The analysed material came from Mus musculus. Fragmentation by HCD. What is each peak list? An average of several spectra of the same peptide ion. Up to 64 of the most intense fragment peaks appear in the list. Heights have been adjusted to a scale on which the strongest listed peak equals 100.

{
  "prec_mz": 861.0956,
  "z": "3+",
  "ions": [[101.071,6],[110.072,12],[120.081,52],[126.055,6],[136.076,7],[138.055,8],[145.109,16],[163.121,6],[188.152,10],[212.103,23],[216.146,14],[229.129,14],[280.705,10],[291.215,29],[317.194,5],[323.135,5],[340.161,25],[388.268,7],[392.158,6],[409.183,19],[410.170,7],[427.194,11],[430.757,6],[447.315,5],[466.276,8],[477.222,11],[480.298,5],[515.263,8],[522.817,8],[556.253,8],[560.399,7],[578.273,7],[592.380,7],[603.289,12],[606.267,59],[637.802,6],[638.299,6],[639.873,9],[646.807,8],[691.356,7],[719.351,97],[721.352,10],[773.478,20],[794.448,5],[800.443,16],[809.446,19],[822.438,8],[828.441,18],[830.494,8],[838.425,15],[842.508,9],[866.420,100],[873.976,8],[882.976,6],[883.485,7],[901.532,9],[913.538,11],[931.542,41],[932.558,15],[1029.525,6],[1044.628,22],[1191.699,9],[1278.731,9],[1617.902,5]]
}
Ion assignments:
  101.071 immonium Q
  120.081 immonium F
  145.109 tag ion
  188.152 a1
  212.103 internal PN
  216.146 b1
  280.705 y3++
  291.215 y1
  317.194 b2
  340.161 internal PNQ
  427.194 internal PNQS
  430.757 y7-H3PO4++
  447.315 y2
  466.276 y8-H3PO4++
  477.222 b3
  515.263 y8++
  522.817 y9-H3PO4++
  560.399 y3
  578.273 a4
  606.267 b4
  639.873 y11-H3PO4++
  691.356 a5
  719.351 b5
  773.478 y6-H3PO4
  809.446 y14-H3PO4++
  828.441 precursor-H3PO4+++
  838.425 a6
  866.420 b6
  882.976 y15-H3PO4++
  883.485 y15-H3PO4++ M+1
  931.542 y8-H3PO4
  932.558 y8-H3PO4 M+1
  1029.525 y8
  1044.628 y9-H3PO4
  1191.699 y10-H3PO4
  1278.731 y11-H3PO4
  1617.902 y14-H3PO4
Top candidate: (itraq4)-ATC(cam)ELFPNQSFLASGSS(ph)IRK(itraq4)
Match confidence: 0.65
Runners-up: (itraq4)-ATC(cam)ELFPNQSFLASGS(ph)SIRK(itraq4) 0.30; (itraq4)-ATC(cam)ELFPNQSFLAS(ph)GSSIRK(itraq4) 0.05
These differ only in where the modification sits.
Source protein: Septin-10 (Septin10, Q8C650)
Protein's organism: Mus musculus